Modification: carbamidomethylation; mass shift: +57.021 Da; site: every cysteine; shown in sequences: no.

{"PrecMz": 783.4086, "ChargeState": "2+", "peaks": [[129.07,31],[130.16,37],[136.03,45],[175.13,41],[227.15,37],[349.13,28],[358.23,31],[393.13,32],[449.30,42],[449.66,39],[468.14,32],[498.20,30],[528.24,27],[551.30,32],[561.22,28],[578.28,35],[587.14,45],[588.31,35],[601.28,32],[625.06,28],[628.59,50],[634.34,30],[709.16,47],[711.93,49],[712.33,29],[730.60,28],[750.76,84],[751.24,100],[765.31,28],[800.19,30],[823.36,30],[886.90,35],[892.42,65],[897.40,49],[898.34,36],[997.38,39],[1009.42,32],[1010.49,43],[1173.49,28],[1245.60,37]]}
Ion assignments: 393.13 -> y(3); 712.33 -> b(6); 897.40 -> b(9); 449.30 -> b(9)^2; 1010.49 -> b(10); 1173.49 -> b(11); 129.07 -> y(1)-H2O; 823.36 -> b(8)-NH3; 136.03 -> immonium Y; 898.34 -> b(9)+i
Plausible peptides:
1. QRDPNTGAGIYVFK - 90%
Mods: none | Molecular formula: C70H108N20O21 | Monoisotopic mass: 1564.7998 Da | Error: +1.8 ppm | Intensity explained: 23% | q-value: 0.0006 | Taxon: Trichodesmium erythraeum | Order taken from the database: Q1-T6, G7-G9, V12-K14

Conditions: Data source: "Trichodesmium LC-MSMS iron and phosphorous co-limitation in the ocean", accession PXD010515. In terms of species, the sample is from Trichodesmium erythraeum IMS101. Recorded for this sample: strain: IMS101. Digestion: trypsin. The measurements were made on Orbitrap Fusion. Expect fragment mass errors of up to 0.5 m/z.